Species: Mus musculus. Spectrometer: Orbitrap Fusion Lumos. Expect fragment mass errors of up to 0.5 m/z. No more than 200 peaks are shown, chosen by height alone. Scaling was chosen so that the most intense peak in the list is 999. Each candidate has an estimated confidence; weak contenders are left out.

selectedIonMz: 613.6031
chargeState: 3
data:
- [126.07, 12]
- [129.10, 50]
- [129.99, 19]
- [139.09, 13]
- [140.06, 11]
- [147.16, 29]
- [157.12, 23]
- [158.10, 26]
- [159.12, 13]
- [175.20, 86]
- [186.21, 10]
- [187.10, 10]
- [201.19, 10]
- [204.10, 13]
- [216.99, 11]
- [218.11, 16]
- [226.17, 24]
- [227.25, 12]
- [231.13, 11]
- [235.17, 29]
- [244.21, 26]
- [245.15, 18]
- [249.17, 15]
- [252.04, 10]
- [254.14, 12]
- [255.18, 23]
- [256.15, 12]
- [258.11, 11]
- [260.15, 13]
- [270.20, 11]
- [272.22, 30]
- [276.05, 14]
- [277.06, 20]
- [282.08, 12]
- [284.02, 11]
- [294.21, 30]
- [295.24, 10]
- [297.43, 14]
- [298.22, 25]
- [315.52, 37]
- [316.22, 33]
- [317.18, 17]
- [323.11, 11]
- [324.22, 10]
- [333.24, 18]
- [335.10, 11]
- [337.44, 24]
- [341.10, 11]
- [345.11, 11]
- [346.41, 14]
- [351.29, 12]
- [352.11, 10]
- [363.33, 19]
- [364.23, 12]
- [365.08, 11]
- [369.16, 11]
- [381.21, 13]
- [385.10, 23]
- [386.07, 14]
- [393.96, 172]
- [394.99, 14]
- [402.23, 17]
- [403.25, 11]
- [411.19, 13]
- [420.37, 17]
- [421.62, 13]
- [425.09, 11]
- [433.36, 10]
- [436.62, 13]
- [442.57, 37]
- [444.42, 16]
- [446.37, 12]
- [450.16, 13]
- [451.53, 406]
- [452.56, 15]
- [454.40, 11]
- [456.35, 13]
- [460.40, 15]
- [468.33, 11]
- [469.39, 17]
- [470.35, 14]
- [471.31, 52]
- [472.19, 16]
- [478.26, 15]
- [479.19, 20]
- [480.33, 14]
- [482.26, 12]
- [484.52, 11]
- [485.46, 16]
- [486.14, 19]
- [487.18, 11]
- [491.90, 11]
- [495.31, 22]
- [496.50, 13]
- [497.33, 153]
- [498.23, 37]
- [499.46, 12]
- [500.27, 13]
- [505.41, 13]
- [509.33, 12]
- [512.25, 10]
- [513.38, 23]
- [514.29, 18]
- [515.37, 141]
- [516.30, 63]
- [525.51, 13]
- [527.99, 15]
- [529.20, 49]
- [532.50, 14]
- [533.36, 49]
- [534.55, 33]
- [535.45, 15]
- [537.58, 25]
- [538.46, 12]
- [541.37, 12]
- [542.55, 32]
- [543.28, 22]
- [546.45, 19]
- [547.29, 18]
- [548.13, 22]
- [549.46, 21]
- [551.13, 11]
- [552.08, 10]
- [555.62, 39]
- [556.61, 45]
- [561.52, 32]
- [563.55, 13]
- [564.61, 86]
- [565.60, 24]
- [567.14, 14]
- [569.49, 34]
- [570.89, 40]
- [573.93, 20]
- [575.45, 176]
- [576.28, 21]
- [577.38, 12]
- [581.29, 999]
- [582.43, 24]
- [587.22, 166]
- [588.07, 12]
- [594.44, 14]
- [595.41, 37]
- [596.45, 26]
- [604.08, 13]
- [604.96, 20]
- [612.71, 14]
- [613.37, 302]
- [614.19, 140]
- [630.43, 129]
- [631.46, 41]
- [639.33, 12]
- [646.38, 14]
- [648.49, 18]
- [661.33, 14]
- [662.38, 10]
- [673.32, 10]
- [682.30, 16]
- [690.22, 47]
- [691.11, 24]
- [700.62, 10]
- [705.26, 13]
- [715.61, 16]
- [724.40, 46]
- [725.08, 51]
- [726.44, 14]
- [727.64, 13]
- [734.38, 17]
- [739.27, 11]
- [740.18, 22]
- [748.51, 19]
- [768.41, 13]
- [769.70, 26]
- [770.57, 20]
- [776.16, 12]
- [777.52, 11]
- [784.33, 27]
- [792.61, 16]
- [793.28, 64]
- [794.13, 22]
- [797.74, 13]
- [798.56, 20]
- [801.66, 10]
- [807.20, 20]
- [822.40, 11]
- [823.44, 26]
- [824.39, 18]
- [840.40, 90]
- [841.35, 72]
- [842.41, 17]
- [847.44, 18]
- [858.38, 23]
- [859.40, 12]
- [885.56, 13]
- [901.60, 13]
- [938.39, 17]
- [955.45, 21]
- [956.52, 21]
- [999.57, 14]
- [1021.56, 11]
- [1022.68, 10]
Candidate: RHS[Phospho]SGSMDDRPSISAR
Conf.: 0.85
Other possibilities: RHSS[Phospho]GSMDDRPSISAR, probability 0.10
Localization is not certain.
Calculated mass: 1837.7891 Da
Error: -0.9 ppm
Intensity explained: 37%
Protein's organism: Mus musculus
Stretches of unproven order: R1-H2, S3-S4, G5-M7, S12-A15
Assignments (best match): y1 at 175.20, y5 at 533.36, y6 at 630.43, y7++ at 393.96, y8++ at 451.53, b2 at 294.21, b4 at 548.13, b7 at 823.44, y5-H2O at 515.37, y14-H3PO4++ at 724.40, b5-H2O at 587.22, b8-H3PO4 at 840.40, b9-H3PO4 at 955.45, p-H3PO4+++ at 581.29, b5-H2O isotope at 588.07, y6 isotope at 631.46, b7 isotope at 824.39